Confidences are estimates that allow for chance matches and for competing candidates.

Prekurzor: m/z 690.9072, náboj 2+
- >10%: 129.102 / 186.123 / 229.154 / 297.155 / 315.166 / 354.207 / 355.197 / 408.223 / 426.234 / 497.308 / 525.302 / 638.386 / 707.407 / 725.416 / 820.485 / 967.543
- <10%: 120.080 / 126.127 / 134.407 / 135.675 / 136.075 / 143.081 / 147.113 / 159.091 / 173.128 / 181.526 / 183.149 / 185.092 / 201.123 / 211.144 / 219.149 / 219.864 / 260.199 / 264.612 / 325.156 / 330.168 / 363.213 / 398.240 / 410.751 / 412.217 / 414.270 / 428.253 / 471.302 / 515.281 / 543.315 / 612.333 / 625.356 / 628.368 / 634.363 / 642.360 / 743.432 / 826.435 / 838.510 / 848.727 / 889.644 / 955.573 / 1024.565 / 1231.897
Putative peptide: not identified
Neutral mass: 1379.800 Da

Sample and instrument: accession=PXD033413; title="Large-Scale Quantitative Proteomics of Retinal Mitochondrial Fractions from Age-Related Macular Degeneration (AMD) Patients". Sample: Homo sapiens. Sample conditions: material: retinal pigment epithelium, organelle-enriched fraction; clinical group: early AMD (Minnesota Grading System stage 2). Proteins were cut into peptides with trypsin. These spectra were measured on Orbitrap Fusion Lumos.